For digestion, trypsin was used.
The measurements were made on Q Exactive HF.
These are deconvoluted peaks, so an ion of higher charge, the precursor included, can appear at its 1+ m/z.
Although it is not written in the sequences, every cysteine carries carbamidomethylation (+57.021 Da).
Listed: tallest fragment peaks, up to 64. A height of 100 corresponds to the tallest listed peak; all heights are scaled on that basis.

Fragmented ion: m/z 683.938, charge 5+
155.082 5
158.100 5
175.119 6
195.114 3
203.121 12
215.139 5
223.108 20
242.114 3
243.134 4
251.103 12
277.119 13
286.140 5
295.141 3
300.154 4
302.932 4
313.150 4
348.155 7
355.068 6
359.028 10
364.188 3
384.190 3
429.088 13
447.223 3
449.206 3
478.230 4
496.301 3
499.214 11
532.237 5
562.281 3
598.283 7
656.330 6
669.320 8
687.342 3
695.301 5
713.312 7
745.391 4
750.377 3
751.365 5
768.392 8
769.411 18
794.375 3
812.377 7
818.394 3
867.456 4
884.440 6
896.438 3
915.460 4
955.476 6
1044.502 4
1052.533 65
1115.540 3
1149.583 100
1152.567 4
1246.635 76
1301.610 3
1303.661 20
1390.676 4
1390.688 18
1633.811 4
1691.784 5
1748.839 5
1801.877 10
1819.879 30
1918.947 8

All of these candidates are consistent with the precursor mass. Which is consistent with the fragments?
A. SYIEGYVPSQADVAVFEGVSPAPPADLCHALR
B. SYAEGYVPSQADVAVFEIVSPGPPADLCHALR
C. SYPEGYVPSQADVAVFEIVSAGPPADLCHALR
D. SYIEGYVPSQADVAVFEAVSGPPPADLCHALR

D. In terms of matched b and y ions, the counts are 12 for A, 12 for B, 10 for C and 16 for D.

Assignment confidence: 99%
Assigned peaks: 155.082 [internal GP], 175.119 [y1], 195.114 [internal PP], 215.139 [internal IE-CO], 223.108 [a2], 242.114 [internal SGP], 243.134 [internal IE], 251.103 [b2], 277.119 [internal FE], 286.140 [internal ADV], 295.141 [internal PSQ-H2O], 300.154 [internal IEG], 313.150 [internal PSQ], 348.155 [internal FEA], 364.188 [b3], 384.190 [internal PSQA], 447.223 [internal YVPS], 449.206 [internal EGYV], 478.230 [internal PPPAD], 496.301 [y4], 499.214 [internal PSQAD], 532.237 [b5-H2O], 598.283 [internal PSQADV], 656.330 [y5], 687.342 [y13-NH3²⁺], 695.301 [b6-H2O], 713.312 [b6], 745.391 [y14²⁺], 769.411 [y6], 794.375 [b7-H2O], 812.377 [b7], 884.440 [y7], 955.476 [y8], 1052.533 [y9], 1149.583 [y10], 1246.635 [y11], 1303.661 [y12], 1390.688 [y13], 1819.879 [y17-NH3], 1918.947 [y18-NH3]